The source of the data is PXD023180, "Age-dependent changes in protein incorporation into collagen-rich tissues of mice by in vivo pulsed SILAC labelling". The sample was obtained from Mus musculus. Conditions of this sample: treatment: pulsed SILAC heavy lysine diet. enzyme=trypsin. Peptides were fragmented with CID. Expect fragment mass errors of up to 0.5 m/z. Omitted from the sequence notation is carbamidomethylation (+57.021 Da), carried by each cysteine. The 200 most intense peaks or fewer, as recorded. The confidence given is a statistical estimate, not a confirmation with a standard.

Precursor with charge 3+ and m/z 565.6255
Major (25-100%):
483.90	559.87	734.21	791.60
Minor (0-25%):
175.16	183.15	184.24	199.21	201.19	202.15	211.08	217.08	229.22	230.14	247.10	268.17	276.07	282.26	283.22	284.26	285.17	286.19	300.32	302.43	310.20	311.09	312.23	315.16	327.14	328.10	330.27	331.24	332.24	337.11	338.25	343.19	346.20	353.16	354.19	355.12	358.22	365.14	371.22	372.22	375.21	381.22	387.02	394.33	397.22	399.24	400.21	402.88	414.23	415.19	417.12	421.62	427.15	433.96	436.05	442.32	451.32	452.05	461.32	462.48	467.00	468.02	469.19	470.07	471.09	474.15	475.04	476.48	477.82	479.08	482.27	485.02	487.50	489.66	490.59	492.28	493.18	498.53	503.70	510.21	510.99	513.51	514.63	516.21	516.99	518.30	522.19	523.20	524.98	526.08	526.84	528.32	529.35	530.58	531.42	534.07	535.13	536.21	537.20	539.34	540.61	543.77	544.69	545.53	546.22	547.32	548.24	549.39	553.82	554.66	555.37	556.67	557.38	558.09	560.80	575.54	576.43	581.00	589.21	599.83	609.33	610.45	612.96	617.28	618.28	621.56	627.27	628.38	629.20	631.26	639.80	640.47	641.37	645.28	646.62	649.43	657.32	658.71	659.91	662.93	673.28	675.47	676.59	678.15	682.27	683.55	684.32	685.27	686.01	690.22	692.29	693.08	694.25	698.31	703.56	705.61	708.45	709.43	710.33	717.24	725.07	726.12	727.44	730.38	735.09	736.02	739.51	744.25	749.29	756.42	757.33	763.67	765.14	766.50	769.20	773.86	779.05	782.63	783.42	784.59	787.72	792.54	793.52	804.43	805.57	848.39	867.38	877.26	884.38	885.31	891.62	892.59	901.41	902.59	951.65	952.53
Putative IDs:
1. LDTSEVVFNTKEQGK (confidence 0.85)
Mods: none | Theoretical neutral mass: 1693.8523 Da | Mass error: +1.4 ppm | Cleavages seen: 9 of 14 | Neutral mass: 1693.855 Da | Order not shown by the fragments: N9-T10, K11-K15
Explained peaks:
- 201.19: a(2)
- 229.22: b(2)
- 330.27: b(3)
- 399.24: b(4)-H2O
- 400.21: b(4)-H2O iso1
- 402.88: y(7)(2+)
- 476.48: y(8)(2+)
- 483.90: y(13)-H2O(3+)
- 526.08: y(9)(2+)
- 546.22: b(5)
- 553.82: b(10)(2+)
- 559.87: parent-H2O(3+)
- 575.54: y(10)(2+)
- 639.80: y(11)(2+)
- 645.28: b(6)
- 683.55: y(12)(2+)
- 734.21: y(13)(2+)
- 782.63: y(14)-H2O(2+)
- 791.60: y(14)(2+)